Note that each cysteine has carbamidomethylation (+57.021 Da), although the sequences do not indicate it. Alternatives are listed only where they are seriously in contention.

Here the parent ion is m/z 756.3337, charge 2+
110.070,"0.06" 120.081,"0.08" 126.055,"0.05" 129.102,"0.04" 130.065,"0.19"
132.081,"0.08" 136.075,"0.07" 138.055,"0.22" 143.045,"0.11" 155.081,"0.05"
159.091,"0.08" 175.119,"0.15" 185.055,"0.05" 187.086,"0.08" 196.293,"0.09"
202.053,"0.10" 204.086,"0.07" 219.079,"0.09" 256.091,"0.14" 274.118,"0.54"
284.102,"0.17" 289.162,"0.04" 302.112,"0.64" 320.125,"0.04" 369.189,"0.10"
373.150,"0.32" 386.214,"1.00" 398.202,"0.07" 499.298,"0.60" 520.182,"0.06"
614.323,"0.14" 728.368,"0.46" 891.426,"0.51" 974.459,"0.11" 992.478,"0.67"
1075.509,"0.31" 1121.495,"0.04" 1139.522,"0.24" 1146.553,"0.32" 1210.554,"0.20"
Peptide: DWAM[+15.9949]TYNDLPNR
Conf.: 0.99
Calculated mass: 1510.6511 Da | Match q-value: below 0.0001 | From protein: Phosphoacetylglucosamine mutase (SMACR_05188, A0A8S8ZSI7) | Residues: 451-462
Annotation: y3 at 386.214, y8 at 992.478, b2 at 302.112, y4 at 499.298, a2 at 274.118, y7 at 891.426, y6 at 728.368, y10-CH4SO at 1146.553, b3 at 373.150, y9-CH4SO at 1075.509, y9 at 1139.522, y10 at 1210.554, b2-H2O at 284.102, y1 at 175.119, y5 at 614.323, y8-H2O at 974.459, y3-NH3 at 369.189, int. AM[+15.9949] at 219.079, immonium W at 159.091, immonium Y at 136.075, b4 at 520.182, int. AM[+15.9949]T at 320.125, y9-H2O at 1121.495, y2 at 289.162

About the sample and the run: The biological source of the sample is Sordaria macrospora. Sample conditions: strain: R19027 (wild type); genotype: wild type; genome: PRJNA391581; material: mycelium; time: 7 days; medium: BMM liquid medium; method: trypsin digestion, pH 8. enzyme=trypsin.